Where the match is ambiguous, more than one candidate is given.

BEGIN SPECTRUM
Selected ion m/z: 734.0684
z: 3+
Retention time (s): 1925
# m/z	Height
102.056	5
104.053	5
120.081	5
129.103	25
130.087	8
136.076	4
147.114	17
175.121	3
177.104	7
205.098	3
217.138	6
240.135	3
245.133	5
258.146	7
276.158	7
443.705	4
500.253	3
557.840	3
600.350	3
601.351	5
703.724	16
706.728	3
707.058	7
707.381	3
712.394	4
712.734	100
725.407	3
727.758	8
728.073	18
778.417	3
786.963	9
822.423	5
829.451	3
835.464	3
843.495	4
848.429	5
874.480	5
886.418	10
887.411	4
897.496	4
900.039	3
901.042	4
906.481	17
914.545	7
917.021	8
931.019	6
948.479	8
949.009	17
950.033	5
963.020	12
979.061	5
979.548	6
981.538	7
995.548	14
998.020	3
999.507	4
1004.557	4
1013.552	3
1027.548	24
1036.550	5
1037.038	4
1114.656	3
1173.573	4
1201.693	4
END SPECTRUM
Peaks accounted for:
- 147.11: y1
- 276.16: y2
- 914.55: y7
- 1114.66: y9
- 557.84: y9^2+
- 1201.69: y10
- 601.35: y10^2+
- 835.46: y14^2+
- 886.42: b7
- 443.71: b7^2+
- 999.51: b8
- 500.25: b8^2+
- 1173.57: b10
- 778.42: b13^2+
- 906.48: b15^2+
- 963.02: b16^2+
- 1027.55: b17^2+
- 129.10: y1-18
- 130.09: y1-17
- 258.15: y2-18
- 712.73: prec-64^3+
- 728.07: prec-18^3+
- 102.06: Imm-E
- 104.05: Imm-M
ID: M[Oxidation]NLRPEEISSIIRQQIEK
Estimated probability: 0.99
Calculated mass: 2199.1682 Da
Precursor mass error: +6.9 ppm
Share of listed intensity explained: 57%
Backbone bonds with an ion: 10 of 17

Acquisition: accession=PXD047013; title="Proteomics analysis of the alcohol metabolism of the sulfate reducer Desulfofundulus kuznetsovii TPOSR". Sample source (organism): Desulfofundulus sp. TPOSR. Recorded for this sample: strain: TPOSR (DSM 110707); genome: GCF_011393055.1; material: cells; treatment: lactate (20 mM) as electron donor; time: mid-exponential phase. Proteolysis was carried out with trypsin. Fragmentation by HCD; spectra measured on Orbitrap Exploris 480.